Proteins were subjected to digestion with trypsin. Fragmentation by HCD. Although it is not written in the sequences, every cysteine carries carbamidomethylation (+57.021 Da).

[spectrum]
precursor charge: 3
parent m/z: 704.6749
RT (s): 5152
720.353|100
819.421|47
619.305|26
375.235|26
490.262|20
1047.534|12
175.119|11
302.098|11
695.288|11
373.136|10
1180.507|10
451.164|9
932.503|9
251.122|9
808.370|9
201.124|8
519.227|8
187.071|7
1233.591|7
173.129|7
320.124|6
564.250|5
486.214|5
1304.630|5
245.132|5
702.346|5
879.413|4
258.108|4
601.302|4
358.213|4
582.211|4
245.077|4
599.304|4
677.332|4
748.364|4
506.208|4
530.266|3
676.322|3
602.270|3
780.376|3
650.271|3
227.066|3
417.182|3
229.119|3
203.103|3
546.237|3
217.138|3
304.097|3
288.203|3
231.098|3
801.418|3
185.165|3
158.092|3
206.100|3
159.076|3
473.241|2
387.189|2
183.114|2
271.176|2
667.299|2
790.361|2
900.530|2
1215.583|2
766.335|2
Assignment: MFGDMLLAGEDLVTEDSLR
Conf.: very high, 99%
Chemical formula: C90H146N22O32S2
Calculated monoisotopic mass: 2110.9915 Da
Precursor mass error: +5.4 ppm
Matched intensity: 88%
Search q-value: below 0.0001
Observed mass: 2111.003 Da
Peaks accounted for: 158.092 is y(1)-17 | 159.076 is internal-GE-28 | 173.129 is internal-VT-28 | 175.119 is y(1) | 183.114 is internal-VT-18 | 187.071 is internal-GE | 201.124 is internal-VT | 203.103 is internal-TE-28 | 217.138 is internal-ML-28 | 227.066 is internal-ED-18 | 229.119 is internal-DL | 231.098 is internal-TE | 245.077 is internal-ED | 245.132 is internal-ML | 251.122 is a(2) | 258.108 is internal-AGE | 271.176 is y(2)-17 | 288.203 is y(2) | 302.098 is internal-GED | 304.097 is internal-GDM | 320.124 is internal-FGD | 358.213 is y(3)-17 | 373.136 is internal-AGED | 375.235 is y(3) | 417.182 is internal-GDML | 451.164 is b(4) | 473.241 is y(4)-17 | 490.262 is y(4) | 582.211 is b(5) | 601.302 is y(5)-18 | 619.305 is y(5) | 667.299 is a(6) | 695.288 is b(6) | 702.346 is y(6)-18 | 720.353 is y(6) | 780.376 is a(7) | 790.361 is b(7)-18 | 801.418 is y(7)-18 | 808.370 is b(7) | 819.421 is y(7) | 879.413 is b(8) | 932.503 is y(8) | 1047.534 is y(9) | 1180.507 is b(11) | 1215.583 is y(11)-18 | 1233.591 is y(11) | 1304.630 is y(12)